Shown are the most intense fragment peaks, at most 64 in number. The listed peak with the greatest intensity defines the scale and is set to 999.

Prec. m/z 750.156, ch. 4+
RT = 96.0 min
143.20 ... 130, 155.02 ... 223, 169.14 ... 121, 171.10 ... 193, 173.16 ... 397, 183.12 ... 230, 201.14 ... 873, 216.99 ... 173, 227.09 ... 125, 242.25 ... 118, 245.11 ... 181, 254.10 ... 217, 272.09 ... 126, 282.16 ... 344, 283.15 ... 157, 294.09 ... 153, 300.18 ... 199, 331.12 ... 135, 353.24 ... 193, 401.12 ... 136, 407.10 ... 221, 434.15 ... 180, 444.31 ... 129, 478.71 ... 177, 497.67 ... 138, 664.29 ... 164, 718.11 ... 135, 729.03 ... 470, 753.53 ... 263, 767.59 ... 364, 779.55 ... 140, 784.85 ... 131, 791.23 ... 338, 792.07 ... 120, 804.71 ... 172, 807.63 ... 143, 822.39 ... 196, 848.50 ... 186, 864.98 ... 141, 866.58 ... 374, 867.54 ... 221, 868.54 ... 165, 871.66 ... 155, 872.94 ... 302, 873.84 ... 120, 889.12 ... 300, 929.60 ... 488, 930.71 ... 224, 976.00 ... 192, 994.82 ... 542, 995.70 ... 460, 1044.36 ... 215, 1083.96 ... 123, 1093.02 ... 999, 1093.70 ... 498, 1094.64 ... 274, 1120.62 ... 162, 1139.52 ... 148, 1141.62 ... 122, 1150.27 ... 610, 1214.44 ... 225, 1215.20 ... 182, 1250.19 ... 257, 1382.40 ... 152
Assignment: EAVAEAENPVMLYSIGKDSSVLLHLALK
Certainty: 90%
PTMs: none
Formula: C134H221N33O42S
Monoisotopic mass: 2996.5893 Da
Intensity explained: 39%
Protein: Sulfate adenylyltransferase subunit 2 (cysD, A9W4X2)
Organism: Methylorubrum extorquens
Residues the ladder does not order: E1-A2, A4-A6, E7-N8, S14-V21, L22-H24, A26-K28
Fragment annotation:
y20++	1093.02
b2	201.14
y18++	994.82
y20+++	729.03
a2	173.16
b3-H2O	282.16
y15++	791.23
y16++	872.94
b2-H2O	183.12
y22++	1214.44
y19++	1044.36
b3	300.18
b4-H2O	353.24
y7	807.63
y3	331.12
y4	444.31
a3	272.09
b11	1141.62
y2-H2O	242.25

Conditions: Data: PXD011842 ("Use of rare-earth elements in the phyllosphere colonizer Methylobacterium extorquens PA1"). Sample species: Methylorubrum extorquens PA1. The sample: strain: PA1; material: bacterial cells. Digested with trypsin. Spectra were acquired by HCD fragmentation; the instrument was Orbitrap Fusion. Fragment masses are of low resolution, good to about 0.5 m/z.